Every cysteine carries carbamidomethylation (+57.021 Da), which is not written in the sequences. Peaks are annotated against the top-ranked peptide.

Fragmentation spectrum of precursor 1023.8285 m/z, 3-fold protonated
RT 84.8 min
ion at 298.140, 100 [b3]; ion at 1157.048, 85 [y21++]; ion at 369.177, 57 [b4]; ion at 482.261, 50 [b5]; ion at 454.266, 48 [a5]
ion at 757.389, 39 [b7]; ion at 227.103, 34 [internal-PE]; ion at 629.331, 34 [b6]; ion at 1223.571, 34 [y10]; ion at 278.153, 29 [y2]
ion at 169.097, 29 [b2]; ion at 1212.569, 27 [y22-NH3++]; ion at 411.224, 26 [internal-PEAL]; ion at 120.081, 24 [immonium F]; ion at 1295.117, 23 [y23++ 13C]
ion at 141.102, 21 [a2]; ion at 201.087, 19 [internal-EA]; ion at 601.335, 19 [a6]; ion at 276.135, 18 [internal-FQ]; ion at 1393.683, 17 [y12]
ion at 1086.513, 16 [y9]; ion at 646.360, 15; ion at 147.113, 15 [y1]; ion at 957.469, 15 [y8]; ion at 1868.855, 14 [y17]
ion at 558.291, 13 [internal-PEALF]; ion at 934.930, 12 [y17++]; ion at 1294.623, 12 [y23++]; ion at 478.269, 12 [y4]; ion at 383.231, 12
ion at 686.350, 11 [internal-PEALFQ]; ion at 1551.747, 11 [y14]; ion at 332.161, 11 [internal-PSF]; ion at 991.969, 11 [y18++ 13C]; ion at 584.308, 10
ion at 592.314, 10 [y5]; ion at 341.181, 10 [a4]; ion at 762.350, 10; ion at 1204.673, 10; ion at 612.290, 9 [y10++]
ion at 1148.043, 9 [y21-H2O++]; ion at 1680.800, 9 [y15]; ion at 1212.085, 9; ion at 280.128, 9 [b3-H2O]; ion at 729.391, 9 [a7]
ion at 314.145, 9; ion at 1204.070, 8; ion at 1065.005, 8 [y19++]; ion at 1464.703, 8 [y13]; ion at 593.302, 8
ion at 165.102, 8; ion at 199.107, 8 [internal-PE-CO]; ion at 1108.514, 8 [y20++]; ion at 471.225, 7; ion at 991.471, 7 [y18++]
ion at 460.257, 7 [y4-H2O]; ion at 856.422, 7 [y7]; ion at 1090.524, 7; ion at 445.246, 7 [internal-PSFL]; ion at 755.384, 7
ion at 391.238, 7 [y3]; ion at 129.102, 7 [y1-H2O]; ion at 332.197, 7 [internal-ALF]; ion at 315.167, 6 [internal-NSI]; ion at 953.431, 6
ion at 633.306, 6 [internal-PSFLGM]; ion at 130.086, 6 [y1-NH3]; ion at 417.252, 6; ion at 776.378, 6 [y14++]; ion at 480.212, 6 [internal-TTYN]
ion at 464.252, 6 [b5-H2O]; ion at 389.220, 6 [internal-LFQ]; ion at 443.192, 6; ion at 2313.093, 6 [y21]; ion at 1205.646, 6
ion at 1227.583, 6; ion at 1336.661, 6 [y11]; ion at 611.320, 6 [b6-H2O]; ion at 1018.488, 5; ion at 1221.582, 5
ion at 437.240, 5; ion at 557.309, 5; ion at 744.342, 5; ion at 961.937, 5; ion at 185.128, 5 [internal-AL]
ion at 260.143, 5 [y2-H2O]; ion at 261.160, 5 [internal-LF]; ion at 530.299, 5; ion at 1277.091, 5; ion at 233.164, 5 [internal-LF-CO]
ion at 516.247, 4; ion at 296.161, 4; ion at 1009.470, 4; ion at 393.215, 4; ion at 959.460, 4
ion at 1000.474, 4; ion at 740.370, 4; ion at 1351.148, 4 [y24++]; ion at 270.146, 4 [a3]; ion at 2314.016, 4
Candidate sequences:
1. APEALFQPSFLGMESAGIHETTYNSIMK (99%)
Molecular formula: C137H209N33O43S2; Calculated mass: 3068.4623 Da; Cleavages seen: 24 of 27; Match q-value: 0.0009; Residues whose order the peaks leave open: A1-P2, G12-M13, T22-Y23

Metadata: Proteins were cut into peptides with trypsin. The instrument in this experiment was Q Exactive Plus.